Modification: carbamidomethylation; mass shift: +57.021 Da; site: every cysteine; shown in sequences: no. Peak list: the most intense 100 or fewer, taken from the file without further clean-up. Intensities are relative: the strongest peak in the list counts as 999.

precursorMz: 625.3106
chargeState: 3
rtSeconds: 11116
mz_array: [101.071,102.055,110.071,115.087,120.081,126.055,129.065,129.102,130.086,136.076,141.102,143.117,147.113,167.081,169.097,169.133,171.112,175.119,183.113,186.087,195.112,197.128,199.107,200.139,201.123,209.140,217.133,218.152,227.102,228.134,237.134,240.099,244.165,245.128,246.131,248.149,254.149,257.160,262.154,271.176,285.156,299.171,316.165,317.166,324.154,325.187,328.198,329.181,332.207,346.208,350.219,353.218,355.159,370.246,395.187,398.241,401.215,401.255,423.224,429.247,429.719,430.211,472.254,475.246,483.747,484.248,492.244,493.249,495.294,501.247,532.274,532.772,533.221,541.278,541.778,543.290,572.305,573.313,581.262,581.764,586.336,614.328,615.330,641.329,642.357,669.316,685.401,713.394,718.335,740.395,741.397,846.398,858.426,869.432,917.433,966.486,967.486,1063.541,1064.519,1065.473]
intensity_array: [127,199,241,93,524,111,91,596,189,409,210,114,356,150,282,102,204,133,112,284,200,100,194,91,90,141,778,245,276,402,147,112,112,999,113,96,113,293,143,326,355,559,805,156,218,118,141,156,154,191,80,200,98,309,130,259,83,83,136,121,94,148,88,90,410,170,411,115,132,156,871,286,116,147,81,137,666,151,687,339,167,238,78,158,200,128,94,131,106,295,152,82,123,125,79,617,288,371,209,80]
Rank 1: LGGAVPFAPPEVS[+79.9663]PEQAK 0.99
PTMs: phosphorylation on S13
Elemental formula: C82H129N20O28P
Theoretical neutral mass: 1872.9023 Da
Protein match: Uncharacterized protein FLJ45252 (Q6ZSR9)
Position in protein: 81-98
Taxon: Homo sapiens
Precursor neutral mass: 1872.910 Da
Order taken from the database: L1-G2, P9-S13
Labelled peaks:
m/z 532.274: y10-H3PO4++
m/z 316.165: int PFA
m/z 581.262: y10++
m/z 572.305: y5
m/z 966.486: y9-H3PO4
m/z 129.102: y1-H2O
m/z 299.171: b4
m/z 120.081: immonium F
m/z 483.747: y9-H3PO4++
m/z 228.134: b3
m/z 1063.541: y10-H3PO4
m/z 147.113: y1
m/z 285.156: int GGAV
m/z 581.764: y10++ iso1
m/z 271.176: a4
m/z 370.246: a5
m/z 740.395: y7-H3PO4
m/z 967.486: y9-H3PO4 iso1
m/z 532.772: y10-H3PO4++ iso1
m/z 186.087: int GGA
m/z 398.241: b5
m/z 218.152: y2
m/z 324.154: int PPE
m/z 171.112: b2
m/z 642.357: b7
m/z 102.055: immonium E
m/z 346.208: y3
m/z 130.086: y1-NH3
m/z 484.248: y9-H3PO4++ iso1
m/z 641.329: y6-H3PO4
m/z 329.181: y3-NH3
m/z 317.166: int PFA iso1
m/z 741.397: y7-H3PO4 iso1
m/z 573.313: y5 iso1
m/z 328.198: y3-H2O
m/z 423.224: int PPEV
m/z 495.294: b6
m/z 713.394: b8
m/z 101.071: immonium Q
m/z 869.432: y8-H3PO4
m/z 325.187: int GAVP
m/z 143.117: a2
m/z 355.159: int PEQ
m/z 685.401: a8
m/z 200.139: a3
m/z 475.246: y4
m/z 201.123: y2-NH3

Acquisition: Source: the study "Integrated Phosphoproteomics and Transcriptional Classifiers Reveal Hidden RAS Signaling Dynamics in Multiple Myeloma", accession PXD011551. The sample was prepared from Homo sapiens. Sample conditions: health: multiple myeloma; strain: AMO-1; extract: phosphopeptide enrichment (Fe3+-IMAC). Protein cleavage by trypsin. Spectra from Q Exactive Plus, fragmentation method HCD.